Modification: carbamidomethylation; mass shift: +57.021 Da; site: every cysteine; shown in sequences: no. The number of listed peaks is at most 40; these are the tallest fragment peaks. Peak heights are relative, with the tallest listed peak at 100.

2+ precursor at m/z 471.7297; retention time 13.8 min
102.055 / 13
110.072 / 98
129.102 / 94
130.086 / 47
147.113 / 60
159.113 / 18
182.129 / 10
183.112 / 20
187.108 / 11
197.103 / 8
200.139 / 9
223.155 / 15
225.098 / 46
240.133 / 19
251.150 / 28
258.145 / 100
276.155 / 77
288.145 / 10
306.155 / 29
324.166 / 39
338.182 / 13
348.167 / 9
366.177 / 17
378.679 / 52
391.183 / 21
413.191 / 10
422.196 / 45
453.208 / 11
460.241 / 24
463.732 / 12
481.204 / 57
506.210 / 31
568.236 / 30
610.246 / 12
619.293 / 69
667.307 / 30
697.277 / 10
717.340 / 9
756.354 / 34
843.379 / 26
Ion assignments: 147.11 is y1 +K; 276.16 is y2 +E; 391.18 is y3 +D; 506.21 is y4 +D; 619.29 is y5 +L; 756.35 is y6 +H; 378.68 is y6(2+); 843.38 is y7 +S; 422.20 is y7(2+); 187.11 is b2 +VS; 324.17 is b3 +H; 667.31 is b6 +LDD; 129.10 is y1-H2O; 130.09 is y1-NH3; 258.15 is y2-H2O; 413.19 is y7-H2O(2+); 306.16 is b3-H2O; 159.11 is a2; 197.10 is int(SH-CO); 223.16 is int(HL-CO); 225.10 is int(SH); 251.15 is int(HL); 338.18 is int(SHL); 366.18 is int(HLD); 453.21 is int(SHLD); 481.20 is int(HLDD); 102.06 is imm E; 110.07 is imm H
Best candidate: VSHLDDEK 99%
Mods: none
Molecular formula: C39H63N11O16
Calculated monoisotopic mass: 941.4454 Da
Bond coverage: 7 of 7
Residues whose order the peaks leave open: none

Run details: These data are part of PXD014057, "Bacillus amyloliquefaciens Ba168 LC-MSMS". Sample origin: Bacillus amyloliquefaciens. Sample conditions: strain: Ba168 (CGMCC 6462); material: culture supernatant proteins; medium: inorganic nitrogen medium (glucose, ammonium sulfate); time: 72 h; extract: ammonium sulfate precipitate, tryptic digest. Proteolysis: trypsin. MS/MS acquired on Q Exactive.